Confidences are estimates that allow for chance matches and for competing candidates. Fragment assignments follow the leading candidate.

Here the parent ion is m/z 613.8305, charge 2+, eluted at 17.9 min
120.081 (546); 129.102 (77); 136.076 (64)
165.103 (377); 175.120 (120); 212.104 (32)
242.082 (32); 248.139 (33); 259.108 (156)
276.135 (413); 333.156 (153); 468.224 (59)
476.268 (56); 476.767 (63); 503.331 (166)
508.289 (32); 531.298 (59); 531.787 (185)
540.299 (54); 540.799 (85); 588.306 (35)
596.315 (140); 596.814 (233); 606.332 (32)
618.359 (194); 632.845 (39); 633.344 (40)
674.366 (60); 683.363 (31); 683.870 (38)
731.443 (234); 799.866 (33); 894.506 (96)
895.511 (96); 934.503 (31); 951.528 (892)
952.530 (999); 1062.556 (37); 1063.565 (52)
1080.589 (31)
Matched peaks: 175.120 y1 | 503.331 y4 | 618.359 y5 | 731.443 y6 | 894.506 y7 | 951.528 y8 | 476.268 y8 2+ | 540.299 y9 2+ | 276.135 b2 | 333.156 b3 | 934.503 y8-NH3 | 1062.556 y9-NH3 | 531.787 y9-NH3 2+ | 259.108 b2-NH3 | 248.139 a2 | 120.081 F immonium | 136.076 Y immonium | 476.767 y8 2+ 13C | 895.511 y7 13C | 952.530 y8 13C
Sequences that fit:
  FQGYIDSLKR | 0.99
Elemental formula: C56H87N15O16
Monoisotopic mass: 1225.6455 Da
Intensity explained: 75%
Protein: Keratin, type II cytoskeletal 2 epidermal (KRT2, P35908)
Termini: one end was not made by the enzyme

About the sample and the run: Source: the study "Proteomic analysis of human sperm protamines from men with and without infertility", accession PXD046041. Organism(s): Homo sapiens. Cleaved with trypsin. The instrument was Orbitrap Fusion Lumos.